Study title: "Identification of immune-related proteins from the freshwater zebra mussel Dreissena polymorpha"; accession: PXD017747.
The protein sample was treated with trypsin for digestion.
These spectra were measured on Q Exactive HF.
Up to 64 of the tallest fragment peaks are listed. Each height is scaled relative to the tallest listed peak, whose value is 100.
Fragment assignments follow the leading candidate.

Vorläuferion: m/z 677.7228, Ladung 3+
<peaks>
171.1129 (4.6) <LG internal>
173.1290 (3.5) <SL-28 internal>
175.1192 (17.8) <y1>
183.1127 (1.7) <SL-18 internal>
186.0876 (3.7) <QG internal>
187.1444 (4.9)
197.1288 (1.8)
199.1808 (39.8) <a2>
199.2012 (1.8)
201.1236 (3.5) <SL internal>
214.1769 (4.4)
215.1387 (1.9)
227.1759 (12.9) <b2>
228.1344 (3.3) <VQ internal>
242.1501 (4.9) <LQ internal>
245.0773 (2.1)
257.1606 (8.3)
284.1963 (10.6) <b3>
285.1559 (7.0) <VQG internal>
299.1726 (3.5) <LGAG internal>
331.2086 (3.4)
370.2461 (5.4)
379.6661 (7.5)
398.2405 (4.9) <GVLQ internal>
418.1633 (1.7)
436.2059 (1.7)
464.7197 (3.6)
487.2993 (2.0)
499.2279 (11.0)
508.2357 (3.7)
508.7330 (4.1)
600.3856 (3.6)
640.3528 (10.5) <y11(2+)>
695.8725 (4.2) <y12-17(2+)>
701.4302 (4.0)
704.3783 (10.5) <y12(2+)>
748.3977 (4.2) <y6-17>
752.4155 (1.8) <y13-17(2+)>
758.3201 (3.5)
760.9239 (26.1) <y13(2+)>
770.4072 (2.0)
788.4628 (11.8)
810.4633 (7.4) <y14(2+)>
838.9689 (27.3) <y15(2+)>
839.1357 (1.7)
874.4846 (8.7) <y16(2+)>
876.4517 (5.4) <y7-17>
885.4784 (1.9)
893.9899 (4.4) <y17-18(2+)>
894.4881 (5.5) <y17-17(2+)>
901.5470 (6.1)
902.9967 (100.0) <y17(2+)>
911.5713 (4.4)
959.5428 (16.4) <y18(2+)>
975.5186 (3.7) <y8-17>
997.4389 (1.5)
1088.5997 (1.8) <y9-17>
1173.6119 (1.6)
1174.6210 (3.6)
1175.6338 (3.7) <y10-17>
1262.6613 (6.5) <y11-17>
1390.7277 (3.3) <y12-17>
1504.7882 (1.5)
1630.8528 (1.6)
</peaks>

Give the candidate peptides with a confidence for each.
ILGAGVLQSSLVQGMVFRR (almost certain)

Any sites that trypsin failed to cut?
1, C-terminal to R18.

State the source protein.
T-complex protein 1 subunit theta (DPMN_046421, A0A9D4I0I3), residues 153 to 171.

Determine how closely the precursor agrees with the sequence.
The error is +0.3 ppm, given a calculated m/z of 677.7226.

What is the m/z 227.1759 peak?
The ion b2 accounts for m/z 227.1759: the first 2 residues (IL), charge 1+.